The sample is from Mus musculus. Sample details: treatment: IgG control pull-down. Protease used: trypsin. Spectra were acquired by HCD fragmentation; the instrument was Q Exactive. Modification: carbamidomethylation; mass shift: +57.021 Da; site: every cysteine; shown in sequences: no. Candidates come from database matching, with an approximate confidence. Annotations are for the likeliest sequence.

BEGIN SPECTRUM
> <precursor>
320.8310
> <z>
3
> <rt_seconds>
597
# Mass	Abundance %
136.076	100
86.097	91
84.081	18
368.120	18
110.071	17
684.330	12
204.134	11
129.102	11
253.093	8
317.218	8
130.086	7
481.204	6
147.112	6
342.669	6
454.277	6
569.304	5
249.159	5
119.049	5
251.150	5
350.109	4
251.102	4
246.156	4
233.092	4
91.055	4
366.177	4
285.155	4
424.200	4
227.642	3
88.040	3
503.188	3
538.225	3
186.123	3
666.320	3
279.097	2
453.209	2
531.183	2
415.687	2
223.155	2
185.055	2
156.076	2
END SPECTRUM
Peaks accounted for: 84.081 -> imm. K-NH3; 86.097 -> imm. L/I; 88.040 -> imm. D; 110.071 -> imm. H; 129.102 -> y1-H2O; 130.086 -> y1-NH3; 136.076 -> imm. Y; 147.112 -> y1; 186.123 -> y2-H2O; 204.134 -> y2; 223.155 -> int. HL-CO; 227.642 -> y4(2+); 249.159 -> a2; 251.102 -> int. YD-CO; 251.150 -> int. HL; 253.093 -> int. N[Deamidated]H; 279.097 -> int. YD; 285.155 -> y5(2+); 317.218 -> y3; 342.669 -> y6(2+); 366.177 -> int. N[Deamidated]HL; 368.120 -> int. DN[Deamidated]H; 415.687 -> y7-NH3(2+); 424.200 -> y7(2+); 454.277 -> y4; 481.204 -> int. DN[Deamidated]HL; 531.183 -> int. YDN[Deamidated]H; 569.304 -> y5; 666.320 -> y6-H2O; 684.330 -> y6
Peptide: LYDN[Deamidated]HLGK, probability 0.99
Mods: deamidation on N4; Calculated monoisotopic mass: 959.4712 Da; Precursor mass error: -0.1 ppm; Neutral mass: 959.471 Da